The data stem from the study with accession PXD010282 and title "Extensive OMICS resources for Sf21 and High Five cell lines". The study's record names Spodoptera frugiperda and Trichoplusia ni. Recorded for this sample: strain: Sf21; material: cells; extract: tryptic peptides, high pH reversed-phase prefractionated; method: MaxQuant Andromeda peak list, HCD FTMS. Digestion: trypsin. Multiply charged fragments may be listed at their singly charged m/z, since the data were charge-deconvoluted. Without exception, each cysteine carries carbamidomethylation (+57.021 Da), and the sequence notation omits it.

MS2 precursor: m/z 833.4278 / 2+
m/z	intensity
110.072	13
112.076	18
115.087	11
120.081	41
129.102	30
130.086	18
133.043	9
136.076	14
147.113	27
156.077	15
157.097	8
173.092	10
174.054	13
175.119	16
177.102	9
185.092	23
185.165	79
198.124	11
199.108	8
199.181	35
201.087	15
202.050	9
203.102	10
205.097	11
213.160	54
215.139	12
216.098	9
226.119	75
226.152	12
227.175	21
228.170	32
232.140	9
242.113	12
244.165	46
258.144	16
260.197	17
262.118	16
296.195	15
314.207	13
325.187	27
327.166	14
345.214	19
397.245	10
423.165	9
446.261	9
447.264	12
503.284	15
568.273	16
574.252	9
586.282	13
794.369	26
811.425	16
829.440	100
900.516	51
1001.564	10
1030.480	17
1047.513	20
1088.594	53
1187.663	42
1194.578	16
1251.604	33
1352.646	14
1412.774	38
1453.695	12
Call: VLTTGFW(diox)PTQSATPK
Chance of being right: 90%
PTMs: dioxidation on W7 | Bond coverage: 10 of 14 | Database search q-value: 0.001 | Measured neutral mass: 1664.841 Da | Residues whose order the peaks leave open: V1-L2, P8-Q10, S11-A12
Ions assigned: {"120.081": "imm F", "129.102": "y1-H2O", "130.086": "y1-NH3", "147.113": "y1", "185.165": "a2", "213.160": "b2", "244.165": "y2", "296.195": "b3-H2O", "314.207": "b3", "327.166": "int PTQ", "345.214": "y3", "397.245": "b4-H2O", "423.165": "int GFW(diox)", "503.284": "y5", "586.282": "int PTQSAT", "811.425": "y8-H2O", "829.440": "y8", "1030.480": "y9-NH3", "1047.513": "y9", "1194.578": "y10", "1251.604": "y11", "1352.646": "y12", "1453.695": "y13"}